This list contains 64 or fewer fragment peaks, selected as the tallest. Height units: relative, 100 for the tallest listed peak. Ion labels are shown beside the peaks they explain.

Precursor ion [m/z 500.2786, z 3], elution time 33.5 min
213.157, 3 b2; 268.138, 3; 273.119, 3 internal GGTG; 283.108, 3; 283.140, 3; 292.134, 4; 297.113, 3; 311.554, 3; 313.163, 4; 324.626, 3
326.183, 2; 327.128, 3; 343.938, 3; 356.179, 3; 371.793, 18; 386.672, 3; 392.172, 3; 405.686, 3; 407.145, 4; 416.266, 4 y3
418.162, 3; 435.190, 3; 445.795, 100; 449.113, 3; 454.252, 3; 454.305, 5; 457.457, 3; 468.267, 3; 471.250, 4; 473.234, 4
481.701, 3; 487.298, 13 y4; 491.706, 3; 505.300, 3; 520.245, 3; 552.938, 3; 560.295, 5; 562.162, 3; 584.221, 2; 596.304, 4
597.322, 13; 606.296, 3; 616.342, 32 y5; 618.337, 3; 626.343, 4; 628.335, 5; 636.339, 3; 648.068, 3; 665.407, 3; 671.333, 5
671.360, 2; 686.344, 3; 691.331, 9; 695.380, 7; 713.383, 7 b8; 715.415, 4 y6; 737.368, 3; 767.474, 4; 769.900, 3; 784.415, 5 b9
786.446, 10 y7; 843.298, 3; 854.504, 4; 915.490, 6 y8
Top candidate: IVGGTGVEAVEAIQR
Posterior probability: 99%
Modified residues: none | Matched intensity: 22% | Backbone bonds with an ion: 7 of 14 | Protein: Two-component receiver domain protein (CCNA_02659, A0A0H3C9M1) | Order taken from the database: I1-V2, G3-V7, I13-R15

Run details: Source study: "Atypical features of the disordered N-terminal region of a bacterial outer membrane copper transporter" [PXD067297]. The sample comes from Caulobacter vibrioides NA1000. Conditions of this sample: strain: NA1000; medium: PYE. Digest: trypsin. The instrument in this experiment was timsTOF Pro.